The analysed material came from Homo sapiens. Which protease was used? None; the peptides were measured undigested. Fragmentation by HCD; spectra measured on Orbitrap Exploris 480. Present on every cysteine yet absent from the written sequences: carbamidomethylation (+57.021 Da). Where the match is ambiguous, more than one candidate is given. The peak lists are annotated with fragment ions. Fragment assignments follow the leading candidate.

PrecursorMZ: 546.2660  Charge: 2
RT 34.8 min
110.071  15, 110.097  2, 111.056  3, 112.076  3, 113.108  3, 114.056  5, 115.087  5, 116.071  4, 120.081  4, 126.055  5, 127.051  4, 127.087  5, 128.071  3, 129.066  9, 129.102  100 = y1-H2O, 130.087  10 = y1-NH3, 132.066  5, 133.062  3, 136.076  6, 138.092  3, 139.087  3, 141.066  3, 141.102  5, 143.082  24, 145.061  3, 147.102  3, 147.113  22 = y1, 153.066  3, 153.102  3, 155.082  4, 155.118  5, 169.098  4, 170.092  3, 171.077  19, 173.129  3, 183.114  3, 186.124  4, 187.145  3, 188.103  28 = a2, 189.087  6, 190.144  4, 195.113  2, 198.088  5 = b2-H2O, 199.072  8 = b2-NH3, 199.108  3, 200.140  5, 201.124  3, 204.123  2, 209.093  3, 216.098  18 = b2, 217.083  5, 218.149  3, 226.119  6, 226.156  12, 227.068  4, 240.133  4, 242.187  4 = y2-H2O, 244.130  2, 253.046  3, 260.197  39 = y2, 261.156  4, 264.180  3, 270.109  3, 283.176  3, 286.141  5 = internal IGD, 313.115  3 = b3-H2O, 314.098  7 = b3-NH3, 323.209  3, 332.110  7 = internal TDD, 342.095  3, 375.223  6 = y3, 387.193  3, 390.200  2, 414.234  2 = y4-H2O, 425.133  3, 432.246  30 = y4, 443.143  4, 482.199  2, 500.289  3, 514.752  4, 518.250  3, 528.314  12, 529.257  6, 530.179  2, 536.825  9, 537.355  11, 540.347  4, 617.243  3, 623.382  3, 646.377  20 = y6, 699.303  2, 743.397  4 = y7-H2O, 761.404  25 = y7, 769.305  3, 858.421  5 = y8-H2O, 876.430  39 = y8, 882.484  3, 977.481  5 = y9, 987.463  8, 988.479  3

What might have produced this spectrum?
NTDDTIGDLK - 99%

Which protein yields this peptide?
Ubiquitin-like protein 5 (UBL5, Q9BZL1), residues 19 to 28.

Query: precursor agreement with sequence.
The deviation from the calculated m/z of 546.2644 is +2.9 ppm.